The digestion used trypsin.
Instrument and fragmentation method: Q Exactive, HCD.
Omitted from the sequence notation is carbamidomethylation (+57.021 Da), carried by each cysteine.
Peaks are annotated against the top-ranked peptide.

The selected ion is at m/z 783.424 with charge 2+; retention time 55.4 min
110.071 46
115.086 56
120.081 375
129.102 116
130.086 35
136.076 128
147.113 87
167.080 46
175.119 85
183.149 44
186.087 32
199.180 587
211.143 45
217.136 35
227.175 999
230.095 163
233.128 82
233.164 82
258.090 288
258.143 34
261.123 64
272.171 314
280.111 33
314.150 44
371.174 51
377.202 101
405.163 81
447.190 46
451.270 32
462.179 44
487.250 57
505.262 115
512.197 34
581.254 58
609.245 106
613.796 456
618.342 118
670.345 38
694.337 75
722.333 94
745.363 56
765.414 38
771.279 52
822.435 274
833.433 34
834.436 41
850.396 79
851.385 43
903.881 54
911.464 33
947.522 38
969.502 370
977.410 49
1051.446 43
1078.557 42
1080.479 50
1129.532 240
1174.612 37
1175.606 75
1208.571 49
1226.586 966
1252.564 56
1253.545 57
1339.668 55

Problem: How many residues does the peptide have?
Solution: Its length is 13 residues.

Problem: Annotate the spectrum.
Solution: 227.18: b(2), 1226.59: y(10), 199.18: a(2), 613.80: y(10)++, 120.08: F immonium, 969.50: y(8), 258.09: internal-PC, 822.44: y(7), 1129.53: y(9), 230.10: internal-PC-CO, 618.34: y(5), 129.10: y(1)-H2O, 505.26: y(4), 609.25: internal-PCFGF, 377.20: y(3), 722.33: internal-PCFGFI, 147.11: y(1), 487.25: y(4)-H2O, 1339.67: y(11), 371.17: internal-IPC, 1208.57: y(10)-H2O, 211.14: internal-IP, 462.18: internal-PCFG, 183.15: internal-IP-CO, 765.41: y(6), 670.35: y(11)++, 130.09: y(1)-NH3, 258.14: y(2)-H2O, 512.20: internal-CFGF

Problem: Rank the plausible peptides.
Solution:
1. ILIPCFGFIQTEK, probability 0.99

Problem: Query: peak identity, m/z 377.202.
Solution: At m/z 377.202 the ion is y(3), which denotes the last 3 residues (TEK), charge 1+.

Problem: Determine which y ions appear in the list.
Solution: y1, y3, y4, y5, y6, y7, y8, y9, y10 and y11.

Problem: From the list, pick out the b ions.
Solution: b2.